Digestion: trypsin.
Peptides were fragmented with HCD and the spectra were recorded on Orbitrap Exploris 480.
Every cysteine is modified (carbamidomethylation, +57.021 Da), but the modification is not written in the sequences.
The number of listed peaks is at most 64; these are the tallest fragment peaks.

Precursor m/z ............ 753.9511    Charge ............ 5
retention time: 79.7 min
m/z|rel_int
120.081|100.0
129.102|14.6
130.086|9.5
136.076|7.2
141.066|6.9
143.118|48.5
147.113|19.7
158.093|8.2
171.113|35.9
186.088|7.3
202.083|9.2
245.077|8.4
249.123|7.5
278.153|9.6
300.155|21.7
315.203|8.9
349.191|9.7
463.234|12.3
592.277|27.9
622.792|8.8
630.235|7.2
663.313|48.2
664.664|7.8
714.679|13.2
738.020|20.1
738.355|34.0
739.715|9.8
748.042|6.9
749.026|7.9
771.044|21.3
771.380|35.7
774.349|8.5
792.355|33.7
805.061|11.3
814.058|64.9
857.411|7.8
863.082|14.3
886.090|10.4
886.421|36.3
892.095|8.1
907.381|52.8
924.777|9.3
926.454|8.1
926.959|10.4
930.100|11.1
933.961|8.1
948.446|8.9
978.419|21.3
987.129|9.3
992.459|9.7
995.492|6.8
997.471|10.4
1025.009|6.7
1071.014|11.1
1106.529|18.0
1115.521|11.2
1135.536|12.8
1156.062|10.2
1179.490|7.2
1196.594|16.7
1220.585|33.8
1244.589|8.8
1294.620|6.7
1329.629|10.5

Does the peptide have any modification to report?
No reportable modification.

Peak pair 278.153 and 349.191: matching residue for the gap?
Spacing 71.038 -> alanine (A), residue mass 71.037.

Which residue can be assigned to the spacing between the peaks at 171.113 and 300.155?
For a gap of 129.042, the match is glutamate (E), with residue mass 129.043.

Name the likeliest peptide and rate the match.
{"AVEFPMDRLHPHNGRGYAYVEFSNADEAENAMK": "99%"}

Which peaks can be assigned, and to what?
120.081 is immonium F; 129.102 is y1-H2O; 130.086 is y1-NH3; 136.076 is immonium Y; 143.118 is a2; 147.113 is y1; 158.093 is int(NA-CO); 171.113 is b2; 186.088 is int(NA); 202.083 is int(SN); 245.077 is int(DE); 278.153 is y2; 300.155 is b3; 349.191 is y3; 463.234 is y4; 592.277 is y5; 663.313 is y6; 738.020 is b19+++; 738.355 is b19+++ iso1; 771.044 is b20+++; 771.380 is b20+++ iso1; 774.349 is y7-H2O; 792.355 is y7; 814.058 is b21+++; 863.082 is b22+++; 892.095 is b23+++; 907.381 is y8; 930.100 is b24+++; 978.419 is y9; 1106.529 is b19++; 1156.062 is b20++; 1179.490 is y11; 1196.594 is b10; 1220.585 is b21++

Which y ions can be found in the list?
y1, y2, y3, y4, y5, y6, y7, y8, y9 and y11.